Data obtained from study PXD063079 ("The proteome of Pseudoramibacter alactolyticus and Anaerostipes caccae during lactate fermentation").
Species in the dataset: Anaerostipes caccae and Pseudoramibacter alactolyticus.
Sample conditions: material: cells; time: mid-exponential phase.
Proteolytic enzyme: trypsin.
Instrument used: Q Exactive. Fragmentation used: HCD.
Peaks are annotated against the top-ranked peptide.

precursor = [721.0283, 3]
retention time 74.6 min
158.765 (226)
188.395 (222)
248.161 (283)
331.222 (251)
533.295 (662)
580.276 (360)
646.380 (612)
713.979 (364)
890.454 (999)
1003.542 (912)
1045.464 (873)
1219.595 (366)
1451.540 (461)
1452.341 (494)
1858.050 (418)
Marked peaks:
248.161  y2+
533.295  y5+
646.380  y6+
890.454  y8+
1003.542  y9+
1045.464  b9+
What it could be:
- GYEHTTIQDIIDELGDLTK [90%]
Mods: none | Calculated mass: 2160.0586 Da | Bonds covered: 6 of 18 | Protein match: Transcriptional regulator, TetR family (ANACAC_00839, B0MBB2) | Protein positions: 26-44 | Organism: Anaerostipes caccae | Observed mass: 2160.063 Da | Order not shown by the fragments: G1-D9, D12-E13, G15-L17, T18-K19